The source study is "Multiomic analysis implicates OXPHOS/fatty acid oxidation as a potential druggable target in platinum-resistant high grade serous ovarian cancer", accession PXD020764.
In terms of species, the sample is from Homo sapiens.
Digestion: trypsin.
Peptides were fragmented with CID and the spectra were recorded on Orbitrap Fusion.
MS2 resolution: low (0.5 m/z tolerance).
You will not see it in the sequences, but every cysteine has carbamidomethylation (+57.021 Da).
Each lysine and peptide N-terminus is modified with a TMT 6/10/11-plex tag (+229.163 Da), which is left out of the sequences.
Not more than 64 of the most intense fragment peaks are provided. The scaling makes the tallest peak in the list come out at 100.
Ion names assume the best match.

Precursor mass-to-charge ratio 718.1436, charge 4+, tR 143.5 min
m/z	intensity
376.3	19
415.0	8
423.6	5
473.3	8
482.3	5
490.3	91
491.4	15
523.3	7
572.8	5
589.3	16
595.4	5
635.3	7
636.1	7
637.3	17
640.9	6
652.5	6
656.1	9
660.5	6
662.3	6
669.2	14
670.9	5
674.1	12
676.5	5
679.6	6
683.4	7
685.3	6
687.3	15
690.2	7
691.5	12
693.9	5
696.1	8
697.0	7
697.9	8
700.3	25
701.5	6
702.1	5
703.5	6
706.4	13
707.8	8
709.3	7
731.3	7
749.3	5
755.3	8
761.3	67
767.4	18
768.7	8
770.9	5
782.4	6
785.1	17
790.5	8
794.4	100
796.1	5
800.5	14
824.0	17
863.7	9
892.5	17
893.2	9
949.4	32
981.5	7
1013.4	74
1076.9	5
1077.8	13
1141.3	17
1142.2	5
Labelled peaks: [(376.3, "y1"), (473.3, "y2-NH3"), (490.3, "y2"), (491.4, "y2+i"), (589.3, "y3"), (700.3, "y4-NH3"), (701.5, "y4-NH3+i"), (731.3, "b5"), (767.4, "b11^2"), (800.5, "b6-H2O"), (824.0, "b12^2"), (863.7, "y12^2"), (892.5, "b13^2"), (949.4, "b14^2"), (981.5, "b7"), (1013.4, "b15^2"), (1141.3, "b17^2")]
What it could be:
- TESALSYYEFLLHIQQQVNK [0.99]
Mods: only the fixed ones
Formula: C126[13C]8H207N29[15N]2O38
Monoisotopic mass: 2868.5427 Da
Explained intensity: 43%
Bond coverage: 11 of 19
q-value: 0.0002
Protein match: Protein transport protein Sec24A (SEC24A, O95486)
Location: 1074-1093
Organism: Homo sapiens
Order not shown by the fragments: T1-L5, S6-Y7, E9-L11